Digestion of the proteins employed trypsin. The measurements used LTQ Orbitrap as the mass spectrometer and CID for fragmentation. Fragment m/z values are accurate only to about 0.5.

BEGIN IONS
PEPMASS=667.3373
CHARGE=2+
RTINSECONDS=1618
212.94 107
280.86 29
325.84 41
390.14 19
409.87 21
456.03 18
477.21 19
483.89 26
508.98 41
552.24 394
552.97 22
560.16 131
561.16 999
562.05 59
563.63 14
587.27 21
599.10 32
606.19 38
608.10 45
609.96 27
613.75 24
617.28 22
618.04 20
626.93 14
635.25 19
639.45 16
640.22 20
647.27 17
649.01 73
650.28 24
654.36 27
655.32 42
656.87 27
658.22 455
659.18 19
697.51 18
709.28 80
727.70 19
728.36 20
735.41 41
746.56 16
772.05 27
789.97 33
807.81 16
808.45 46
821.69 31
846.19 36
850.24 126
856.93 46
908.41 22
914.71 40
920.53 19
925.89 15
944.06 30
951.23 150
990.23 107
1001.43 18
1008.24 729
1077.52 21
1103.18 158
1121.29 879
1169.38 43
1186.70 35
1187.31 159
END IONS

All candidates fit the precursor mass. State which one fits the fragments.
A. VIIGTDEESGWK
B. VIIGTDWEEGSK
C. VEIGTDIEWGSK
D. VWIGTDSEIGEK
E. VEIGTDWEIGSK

A = VIIGTDEESGWK. Compare the matched b and y ions: 19 for A, 13 for B, 7 for C, 4 for D and 3 for E.

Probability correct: 99%
Ions assigned:
561.16 y10++
1121.29 y10
1008.24 y9
658.22 parent-H2O++
552.24 y10-H2O++
1187.31 b11
1103.18 y10-H2O
951.23 y8
850.24 y7
990.23 y9-H2O
212.94 b2
1169.38 b11-H2O
606.19 y5
599.10 b6
728.36 b7